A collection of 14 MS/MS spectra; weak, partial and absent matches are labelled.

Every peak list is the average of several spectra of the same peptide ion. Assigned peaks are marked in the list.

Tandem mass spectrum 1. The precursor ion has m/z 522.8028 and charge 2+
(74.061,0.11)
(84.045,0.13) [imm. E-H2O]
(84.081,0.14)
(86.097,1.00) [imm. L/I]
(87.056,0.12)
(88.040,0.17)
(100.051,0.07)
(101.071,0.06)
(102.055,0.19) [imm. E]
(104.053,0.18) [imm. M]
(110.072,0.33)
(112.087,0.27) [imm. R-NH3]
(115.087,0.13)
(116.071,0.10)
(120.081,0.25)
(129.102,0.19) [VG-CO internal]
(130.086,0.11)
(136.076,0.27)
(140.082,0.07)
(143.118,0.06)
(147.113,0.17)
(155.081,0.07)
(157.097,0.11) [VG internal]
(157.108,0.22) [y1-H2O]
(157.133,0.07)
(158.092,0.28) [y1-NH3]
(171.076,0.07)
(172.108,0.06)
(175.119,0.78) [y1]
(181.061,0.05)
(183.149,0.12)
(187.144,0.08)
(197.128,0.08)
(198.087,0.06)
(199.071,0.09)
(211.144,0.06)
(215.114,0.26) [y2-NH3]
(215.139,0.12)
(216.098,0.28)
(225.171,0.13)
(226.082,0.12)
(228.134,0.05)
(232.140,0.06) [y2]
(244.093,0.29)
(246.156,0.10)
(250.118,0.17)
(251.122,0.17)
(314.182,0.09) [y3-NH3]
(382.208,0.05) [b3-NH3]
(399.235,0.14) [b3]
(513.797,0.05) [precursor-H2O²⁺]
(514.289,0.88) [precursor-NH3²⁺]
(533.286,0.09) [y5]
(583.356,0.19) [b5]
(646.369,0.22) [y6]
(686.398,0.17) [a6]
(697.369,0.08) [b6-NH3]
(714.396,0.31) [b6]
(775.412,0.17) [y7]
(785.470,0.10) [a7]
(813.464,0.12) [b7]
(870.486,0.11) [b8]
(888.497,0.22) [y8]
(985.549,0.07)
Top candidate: RLELAMVGR
Match confidence: very strong
Modifications: none | Species: Escherichia coli

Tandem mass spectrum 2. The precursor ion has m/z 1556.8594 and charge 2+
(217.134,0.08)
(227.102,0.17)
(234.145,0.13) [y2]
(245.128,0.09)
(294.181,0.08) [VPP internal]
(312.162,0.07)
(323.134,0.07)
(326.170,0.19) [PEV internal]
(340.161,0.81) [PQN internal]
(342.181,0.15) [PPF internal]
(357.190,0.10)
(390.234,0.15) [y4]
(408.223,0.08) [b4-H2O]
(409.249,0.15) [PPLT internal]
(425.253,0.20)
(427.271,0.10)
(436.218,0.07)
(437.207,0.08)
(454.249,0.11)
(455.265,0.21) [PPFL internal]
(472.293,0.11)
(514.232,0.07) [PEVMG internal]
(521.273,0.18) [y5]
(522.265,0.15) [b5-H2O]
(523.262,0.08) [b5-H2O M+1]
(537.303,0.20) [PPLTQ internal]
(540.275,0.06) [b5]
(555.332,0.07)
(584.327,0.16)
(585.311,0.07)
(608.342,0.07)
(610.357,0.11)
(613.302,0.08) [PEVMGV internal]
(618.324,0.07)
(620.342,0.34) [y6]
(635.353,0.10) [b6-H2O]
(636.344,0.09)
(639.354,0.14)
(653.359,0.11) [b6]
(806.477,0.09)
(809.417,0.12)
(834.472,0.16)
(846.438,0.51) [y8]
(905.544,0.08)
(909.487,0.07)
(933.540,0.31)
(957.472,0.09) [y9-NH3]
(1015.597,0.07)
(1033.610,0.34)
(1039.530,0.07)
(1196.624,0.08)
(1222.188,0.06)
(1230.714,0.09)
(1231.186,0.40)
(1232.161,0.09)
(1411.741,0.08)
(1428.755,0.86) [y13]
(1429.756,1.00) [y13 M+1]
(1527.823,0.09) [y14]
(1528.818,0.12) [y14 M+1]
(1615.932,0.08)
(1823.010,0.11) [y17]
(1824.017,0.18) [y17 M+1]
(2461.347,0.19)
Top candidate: SLPQNIPPLTQTPVVVPPFLQPEVMGVSK
Match confidence: strong
Modifications: none

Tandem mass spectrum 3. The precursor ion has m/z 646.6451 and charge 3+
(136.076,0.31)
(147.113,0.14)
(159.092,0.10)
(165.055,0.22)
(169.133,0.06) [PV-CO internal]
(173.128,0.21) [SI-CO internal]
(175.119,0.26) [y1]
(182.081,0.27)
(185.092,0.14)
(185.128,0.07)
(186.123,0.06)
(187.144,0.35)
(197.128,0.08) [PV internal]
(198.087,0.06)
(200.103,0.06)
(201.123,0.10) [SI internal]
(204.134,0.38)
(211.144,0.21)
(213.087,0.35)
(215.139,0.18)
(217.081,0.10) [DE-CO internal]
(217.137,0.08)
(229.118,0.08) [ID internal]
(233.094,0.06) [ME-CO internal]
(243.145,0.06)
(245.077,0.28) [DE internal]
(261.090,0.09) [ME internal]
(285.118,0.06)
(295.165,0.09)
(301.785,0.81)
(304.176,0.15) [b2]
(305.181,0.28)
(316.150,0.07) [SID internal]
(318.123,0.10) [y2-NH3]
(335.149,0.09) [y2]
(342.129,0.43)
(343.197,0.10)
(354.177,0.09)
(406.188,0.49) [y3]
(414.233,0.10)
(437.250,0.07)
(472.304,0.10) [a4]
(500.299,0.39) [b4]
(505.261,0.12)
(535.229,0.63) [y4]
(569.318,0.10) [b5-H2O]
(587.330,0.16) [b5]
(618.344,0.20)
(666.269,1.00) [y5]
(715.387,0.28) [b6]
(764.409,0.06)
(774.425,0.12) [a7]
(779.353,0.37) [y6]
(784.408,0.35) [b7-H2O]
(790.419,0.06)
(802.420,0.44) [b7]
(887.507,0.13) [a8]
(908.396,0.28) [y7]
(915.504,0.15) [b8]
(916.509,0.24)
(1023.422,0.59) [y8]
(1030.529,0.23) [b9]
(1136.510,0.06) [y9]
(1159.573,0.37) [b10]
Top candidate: RFPVSQSIDELMEAC(+57.02)R
Match confidence: very strong
Modifications: carbamidomethylation on C15 | Species: Escherichia coli

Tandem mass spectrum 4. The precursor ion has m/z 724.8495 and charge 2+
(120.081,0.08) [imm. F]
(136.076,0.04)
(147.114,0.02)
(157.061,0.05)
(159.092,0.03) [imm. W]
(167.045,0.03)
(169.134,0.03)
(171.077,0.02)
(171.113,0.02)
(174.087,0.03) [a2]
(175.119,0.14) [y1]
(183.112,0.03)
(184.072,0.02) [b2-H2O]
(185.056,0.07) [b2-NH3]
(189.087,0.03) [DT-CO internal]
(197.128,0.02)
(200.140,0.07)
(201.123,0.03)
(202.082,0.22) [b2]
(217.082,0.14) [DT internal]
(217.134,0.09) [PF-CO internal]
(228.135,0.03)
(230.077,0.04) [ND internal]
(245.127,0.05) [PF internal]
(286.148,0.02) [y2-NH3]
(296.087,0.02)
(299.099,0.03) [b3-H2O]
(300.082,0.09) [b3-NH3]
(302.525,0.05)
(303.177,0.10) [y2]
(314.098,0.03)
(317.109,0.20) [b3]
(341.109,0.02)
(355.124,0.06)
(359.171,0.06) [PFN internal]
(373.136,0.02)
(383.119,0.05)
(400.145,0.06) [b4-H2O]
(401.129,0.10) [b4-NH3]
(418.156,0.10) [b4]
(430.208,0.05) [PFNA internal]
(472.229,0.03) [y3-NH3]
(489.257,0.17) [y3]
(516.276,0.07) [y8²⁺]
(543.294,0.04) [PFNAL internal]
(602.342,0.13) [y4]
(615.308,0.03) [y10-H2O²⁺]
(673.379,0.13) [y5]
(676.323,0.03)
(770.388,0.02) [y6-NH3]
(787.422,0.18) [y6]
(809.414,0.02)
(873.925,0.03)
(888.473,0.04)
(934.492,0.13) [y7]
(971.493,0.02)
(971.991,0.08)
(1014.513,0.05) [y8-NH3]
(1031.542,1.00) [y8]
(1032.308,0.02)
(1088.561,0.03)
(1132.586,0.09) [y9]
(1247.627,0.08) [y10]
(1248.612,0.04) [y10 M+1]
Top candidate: SNDTPFNALWQR
Match confidence: very strong
Modifications: none

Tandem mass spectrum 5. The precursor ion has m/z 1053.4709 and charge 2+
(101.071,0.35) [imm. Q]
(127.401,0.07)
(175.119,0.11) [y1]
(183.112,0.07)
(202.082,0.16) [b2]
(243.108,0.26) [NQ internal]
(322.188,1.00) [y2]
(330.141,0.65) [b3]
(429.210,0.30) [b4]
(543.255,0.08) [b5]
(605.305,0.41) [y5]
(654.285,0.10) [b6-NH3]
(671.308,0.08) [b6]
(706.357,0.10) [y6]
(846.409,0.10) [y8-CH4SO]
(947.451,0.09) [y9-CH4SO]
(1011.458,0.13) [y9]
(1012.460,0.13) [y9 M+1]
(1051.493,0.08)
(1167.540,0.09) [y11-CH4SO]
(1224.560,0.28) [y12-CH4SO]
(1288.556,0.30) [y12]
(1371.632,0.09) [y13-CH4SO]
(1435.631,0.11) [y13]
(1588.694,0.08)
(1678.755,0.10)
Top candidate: SNQVNQFGGYTGM(+15.99)TPADFR
Match confidence: very strong
Modifications: oxidation on M13 | Species: Escherichia coli

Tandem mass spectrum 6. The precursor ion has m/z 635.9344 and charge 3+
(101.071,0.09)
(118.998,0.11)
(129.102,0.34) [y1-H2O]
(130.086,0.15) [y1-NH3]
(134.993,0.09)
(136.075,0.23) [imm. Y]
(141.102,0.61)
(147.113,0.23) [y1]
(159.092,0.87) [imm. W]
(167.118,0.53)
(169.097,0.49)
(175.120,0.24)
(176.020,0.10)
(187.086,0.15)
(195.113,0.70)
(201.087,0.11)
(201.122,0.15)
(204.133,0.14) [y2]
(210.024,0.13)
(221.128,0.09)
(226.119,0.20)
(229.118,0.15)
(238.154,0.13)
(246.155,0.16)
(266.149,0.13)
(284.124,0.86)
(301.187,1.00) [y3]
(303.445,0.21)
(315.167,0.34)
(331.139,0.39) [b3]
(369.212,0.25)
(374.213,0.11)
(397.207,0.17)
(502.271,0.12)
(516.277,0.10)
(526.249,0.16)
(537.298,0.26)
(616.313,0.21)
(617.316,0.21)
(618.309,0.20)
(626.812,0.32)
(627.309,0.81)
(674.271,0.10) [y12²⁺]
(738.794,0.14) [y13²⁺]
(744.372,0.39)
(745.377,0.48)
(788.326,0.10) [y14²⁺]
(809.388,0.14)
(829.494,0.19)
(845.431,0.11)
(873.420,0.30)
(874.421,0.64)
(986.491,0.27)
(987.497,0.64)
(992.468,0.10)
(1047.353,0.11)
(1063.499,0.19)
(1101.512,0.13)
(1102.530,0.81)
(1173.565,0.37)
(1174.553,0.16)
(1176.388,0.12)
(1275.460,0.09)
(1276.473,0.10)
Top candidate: SGWVEASDNDEHYDPGK
Match confidence: strong
Modifications: none

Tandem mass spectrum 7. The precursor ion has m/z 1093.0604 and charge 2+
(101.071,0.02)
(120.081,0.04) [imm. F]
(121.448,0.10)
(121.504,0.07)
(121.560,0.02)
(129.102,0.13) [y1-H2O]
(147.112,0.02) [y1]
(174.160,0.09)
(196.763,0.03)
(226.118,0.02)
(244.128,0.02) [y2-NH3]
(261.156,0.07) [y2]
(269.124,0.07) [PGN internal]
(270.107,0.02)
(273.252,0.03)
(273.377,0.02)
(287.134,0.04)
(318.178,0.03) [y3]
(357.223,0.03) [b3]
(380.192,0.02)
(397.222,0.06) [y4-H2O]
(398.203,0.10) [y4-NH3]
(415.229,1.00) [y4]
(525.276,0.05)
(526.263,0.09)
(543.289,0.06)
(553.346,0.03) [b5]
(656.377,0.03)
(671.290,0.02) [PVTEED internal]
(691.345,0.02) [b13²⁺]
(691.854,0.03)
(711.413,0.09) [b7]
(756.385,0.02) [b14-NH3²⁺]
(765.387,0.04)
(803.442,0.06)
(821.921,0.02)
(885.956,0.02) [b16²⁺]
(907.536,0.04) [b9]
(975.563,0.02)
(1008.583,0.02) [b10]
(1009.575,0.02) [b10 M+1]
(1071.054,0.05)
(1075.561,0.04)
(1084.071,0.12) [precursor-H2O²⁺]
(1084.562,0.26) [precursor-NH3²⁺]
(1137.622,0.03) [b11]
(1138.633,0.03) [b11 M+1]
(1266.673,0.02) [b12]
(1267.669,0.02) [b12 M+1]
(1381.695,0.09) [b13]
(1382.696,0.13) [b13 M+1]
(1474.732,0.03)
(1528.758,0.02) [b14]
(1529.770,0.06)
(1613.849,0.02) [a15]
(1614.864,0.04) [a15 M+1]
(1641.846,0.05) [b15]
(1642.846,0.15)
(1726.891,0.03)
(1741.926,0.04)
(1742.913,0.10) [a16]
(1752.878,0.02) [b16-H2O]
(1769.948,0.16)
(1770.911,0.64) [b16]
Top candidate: RVTPVGTPVTEEDFLQ(+0.98)PGNK
Match confidence: very strong
Modifications: deamidation on Q16 | Species: Escherichia coli

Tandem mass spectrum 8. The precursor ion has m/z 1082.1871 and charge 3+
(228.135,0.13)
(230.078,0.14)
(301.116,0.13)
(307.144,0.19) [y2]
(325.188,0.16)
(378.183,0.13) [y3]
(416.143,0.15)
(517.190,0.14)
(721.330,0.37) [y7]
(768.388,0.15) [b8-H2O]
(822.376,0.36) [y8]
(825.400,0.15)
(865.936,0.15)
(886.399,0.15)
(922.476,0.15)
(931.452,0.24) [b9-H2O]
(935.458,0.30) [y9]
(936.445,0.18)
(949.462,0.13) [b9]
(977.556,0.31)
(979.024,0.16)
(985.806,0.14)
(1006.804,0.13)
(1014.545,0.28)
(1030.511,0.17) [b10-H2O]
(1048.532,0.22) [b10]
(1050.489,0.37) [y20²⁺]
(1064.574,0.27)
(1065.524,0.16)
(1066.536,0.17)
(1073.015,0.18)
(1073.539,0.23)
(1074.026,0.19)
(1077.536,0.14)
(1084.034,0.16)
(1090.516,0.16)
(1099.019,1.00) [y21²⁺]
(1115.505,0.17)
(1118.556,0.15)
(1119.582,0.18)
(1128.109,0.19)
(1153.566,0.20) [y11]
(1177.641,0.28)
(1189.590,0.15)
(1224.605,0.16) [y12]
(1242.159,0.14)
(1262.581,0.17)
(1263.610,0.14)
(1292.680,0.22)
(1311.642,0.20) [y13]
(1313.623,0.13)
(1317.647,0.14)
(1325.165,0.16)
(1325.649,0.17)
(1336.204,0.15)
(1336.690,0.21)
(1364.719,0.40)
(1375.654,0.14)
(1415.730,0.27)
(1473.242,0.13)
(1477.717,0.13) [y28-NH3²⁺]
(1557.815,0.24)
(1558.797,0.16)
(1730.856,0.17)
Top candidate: SADVQLATYVPPPSETNYSAAFLTGSQAAC(+57.02)K
Match confidence: strong
Modifications: carbamidomethylation on C30 | Species: Escherichia coli

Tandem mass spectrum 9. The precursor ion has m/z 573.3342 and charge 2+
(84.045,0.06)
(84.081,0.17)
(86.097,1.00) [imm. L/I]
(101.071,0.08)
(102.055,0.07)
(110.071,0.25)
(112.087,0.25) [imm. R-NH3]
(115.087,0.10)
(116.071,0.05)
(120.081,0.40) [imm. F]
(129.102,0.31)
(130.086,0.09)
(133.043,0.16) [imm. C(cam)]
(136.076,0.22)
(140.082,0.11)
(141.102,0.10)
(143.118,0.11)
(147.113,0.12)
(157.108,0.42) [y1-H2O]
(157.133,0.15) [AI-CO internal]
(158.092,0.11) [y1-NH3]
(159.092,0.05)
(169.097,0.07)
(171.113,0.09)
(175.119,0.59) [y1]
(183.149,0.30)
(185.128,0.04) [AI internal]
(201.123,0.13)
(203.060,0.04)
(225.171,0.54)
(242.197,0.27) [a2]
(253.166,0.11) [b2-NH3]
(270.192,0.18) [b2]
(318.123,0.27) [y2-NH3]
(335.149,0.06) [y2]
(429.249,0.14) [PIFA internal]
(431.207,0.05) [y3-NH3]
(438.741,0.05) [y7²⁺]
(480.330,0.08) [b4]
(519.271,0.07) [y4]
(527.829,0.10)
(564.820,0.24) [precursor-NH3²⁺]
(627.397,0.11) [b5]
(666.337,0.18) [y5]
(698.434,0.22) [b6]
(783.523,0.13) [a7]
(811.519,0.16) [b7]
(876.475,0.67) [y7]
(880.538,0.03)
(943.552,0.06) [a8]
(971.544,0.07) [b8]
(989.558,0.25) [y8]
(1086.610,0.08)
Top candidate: RIPIFAIC(+57.02)R
Match confidence: very strong
Modifications: carbamidomethylation on C8 | Species: Escherichia coli

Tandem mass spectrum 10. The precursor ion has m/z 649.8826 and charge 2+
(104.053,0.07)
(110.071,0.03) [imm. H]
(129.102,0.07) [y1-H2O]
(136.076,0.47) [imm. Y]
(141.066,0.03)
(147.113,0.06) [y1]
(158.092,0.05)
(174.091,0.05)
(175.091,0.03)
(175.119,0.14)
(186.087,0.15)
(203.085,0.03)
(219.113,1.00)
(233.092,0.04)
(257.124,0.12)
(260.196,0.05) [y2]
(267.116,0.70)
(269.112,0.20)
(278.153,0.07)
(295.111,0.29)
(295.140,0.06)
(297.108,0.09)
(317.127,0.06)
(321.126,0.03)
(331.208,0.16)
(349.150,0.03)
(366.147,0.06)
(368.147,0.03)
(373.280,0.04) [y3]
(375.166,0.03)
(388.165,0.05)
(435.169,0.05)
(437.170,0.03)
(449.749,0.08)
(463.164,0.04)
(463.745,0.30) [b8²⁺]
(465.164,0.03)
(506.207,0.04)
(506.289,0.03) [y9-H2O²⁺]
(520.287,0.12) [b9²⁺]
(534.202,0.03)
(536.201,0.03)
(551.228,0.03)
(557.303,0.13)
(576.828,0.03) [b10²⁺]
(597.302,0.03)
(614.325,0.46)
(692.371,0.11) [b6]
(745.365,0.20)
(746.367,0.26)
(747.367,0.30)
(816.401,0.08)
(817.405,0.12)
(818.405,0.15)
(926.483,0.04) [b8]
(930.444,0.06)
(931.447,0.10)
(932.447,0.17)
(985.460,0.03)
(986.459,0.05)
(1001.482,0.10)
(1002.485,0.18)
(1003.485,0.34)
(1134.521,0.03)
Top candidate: RIATSYPHLLK
Match confidence: strong
Modifications: none | Species: Escherichia coli

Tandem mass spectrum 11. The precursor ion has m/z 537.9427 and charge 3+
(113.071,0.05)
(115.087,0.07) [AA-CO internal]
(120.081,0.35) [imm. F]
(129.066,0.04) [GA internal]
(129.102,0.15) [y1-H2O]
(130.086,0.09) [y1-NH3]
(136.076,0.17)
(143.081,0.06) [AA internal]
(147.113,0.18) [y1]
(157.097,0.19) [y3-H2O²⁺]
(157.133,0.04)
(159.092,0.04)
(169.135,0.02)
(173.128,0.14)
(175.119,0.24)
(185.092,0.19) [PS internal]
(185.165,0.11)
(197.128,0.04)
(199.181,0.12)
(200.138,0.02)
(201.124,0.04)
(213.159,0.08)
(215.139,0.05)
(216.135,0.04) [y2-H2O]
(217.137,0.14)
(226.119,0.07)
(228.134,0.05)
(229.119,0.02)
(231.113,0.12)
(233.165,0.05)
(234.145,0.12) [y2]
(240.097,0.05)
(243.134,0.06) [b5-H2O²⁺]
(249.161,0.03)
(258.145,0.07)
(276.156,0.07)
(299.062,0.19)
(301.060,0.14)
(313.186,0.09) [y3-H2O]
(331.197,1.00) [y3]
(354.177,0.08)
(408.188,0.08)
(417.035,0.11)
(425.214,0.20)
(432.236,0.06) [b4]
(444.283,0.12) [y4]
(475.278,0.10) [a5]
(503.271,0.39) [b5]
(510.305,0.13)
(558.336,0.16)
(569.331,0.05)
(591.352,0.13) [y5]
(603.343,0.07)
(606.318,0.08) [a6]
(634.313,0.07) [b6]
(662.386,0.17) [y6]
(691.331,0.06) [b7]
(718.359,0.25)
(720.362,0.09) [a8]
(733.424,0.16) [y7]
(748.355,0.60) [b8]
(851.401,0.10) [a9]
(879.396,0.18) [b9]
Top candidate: RGAFAMGGMAAFIPSK
Match confidence: very strong
Modifications: none | Species: Escherichia coli

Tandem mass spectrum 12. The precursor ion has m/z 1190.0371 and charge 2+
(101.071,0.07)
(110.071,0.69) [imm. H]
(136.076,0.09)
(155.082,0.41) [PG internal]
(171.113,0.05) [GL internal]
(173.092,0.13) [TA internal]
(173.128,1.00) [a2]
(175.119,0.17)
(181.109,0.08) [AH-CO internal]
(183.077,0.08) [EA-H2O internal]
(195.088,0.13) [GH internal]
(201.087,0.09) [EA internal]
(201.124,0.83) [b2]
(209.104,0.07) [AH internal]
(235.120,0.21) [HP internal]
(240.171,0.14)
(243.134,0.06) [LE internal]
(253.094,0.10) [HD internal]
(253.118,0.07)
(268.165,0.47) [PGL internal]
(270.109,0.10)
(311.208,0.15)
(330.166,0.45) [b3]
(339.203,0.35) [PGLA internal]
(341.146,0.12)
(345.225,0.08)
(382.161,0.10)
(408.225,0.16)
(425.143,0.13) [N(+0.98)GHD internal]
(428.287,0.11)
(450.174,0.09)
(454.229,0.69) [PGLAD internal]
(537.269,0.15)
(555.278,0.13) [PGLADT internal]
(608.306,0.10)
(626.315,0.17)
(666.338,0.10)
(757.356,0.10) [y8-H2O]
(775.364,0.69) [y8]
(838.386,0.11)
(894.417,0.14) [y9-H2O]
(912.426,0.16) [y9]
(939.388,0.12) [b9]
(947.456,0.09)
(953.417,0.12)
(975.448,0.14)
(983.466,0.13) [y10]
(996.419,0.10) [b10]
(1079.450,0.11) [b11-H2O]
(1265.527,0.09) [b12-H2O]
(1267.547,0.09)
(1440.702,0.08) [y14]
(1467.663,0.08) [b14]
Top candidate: SLEANN(+0.98)GHDGTWIAHPGLADTAM
Match confidence: moderate
Alternative assignments: SLEAN(+0.98)NGHDGTWIAHPGLADTAM, very weak
Species: Escherichia coli

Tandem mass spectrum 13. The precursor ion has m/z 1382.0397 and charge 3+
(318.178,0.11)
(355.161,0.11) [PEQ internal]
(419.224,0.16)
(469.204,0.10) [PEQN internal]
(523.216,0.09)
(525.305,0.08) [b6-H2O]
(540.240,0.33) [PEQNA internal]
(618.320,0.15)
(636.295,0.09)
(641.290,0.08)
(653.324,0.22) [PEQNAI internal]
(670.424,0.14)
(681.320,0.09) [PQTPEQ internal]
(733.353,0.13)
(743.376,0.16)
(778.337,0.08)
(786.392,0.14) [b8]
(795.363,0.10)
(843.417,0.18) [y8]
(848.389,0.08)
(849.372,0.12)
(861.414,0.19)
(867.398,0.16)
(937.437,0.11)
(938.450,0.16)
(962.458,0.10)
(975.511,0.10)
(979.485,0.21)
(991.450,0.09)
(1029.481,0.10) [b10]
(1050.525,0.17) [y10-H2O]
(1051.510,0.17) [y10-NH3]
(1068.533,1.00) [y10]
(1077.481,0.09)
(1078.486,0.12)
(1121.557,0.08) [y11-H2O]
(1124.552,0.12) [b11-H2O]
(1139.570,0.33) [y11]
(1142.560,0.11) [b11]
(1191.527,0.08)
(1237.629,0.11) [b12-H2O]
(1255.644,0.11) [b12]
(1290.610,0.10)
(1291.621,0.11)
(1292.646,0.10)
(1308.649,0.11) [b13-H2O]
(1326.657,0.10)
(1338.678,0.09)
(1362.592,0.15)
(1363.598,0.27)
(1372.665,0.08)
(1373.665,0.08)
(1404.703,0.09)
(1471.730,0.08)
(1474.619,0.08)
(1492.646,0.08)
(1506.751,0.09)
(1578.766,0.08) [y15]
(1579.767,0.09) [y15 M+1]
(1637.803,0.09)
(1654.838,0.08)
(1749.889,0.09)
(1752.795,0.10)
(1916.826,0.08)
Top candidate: SALGTLNEQDLLALN(+0.98)NALSKPVSTNPENVAPQTPEQNAIA
Match confidence: very weak
Alternative assignments: SALGTLNEQDLLALNN(+0.98)ALSKPVSTNPENVAPQTPEQNAIA, very weak; SALGTLNEQDLLALNNALSKPVSTN(+0.98)PENVAPQTPEQNAIA, very weak; SALGTLNEQDLLALNNALSKPVSTNPEN(+0.98)VAPQTPEQNAIA, very weak

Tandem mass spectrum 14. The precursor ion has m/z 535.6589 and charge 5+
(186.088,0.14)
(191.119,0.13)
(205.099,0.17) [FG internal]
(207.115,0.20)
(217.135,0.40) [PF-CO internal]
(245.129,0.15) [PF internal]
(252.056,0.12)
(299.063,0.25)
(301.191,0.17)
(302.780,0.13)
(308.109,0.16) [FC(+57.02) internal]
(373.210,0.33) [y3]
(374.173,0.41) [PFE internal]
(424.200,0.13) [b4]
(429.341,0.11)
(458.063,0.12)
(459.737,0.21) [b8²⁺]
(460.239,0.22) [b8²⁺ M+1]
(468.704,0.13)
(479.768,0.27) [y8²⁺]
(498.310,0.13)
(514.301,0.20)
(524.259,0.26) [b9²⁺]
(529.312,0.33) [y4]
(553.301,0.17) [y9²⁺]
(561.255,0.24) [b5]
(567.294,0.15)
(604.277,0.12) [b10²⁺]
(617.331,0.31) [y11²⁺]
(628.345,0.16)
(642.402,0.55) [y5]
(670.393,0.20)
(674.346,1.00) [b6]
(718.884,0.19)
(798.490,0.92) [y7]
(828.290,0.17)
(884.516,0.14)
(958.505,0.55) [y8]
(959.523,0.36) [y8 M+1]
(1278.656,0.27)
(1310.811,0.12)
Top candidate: SAHQHLPFEC(+57.02)SFGAFC(+57.02)GVLRPEK
Match confidence: very strong
Modifications: carbamidomethylation on C10 and carbamidomethylation on C16 | Species: Escherichia coli

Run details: Species: Escherichia coli. Precursor fragmentation: HCD.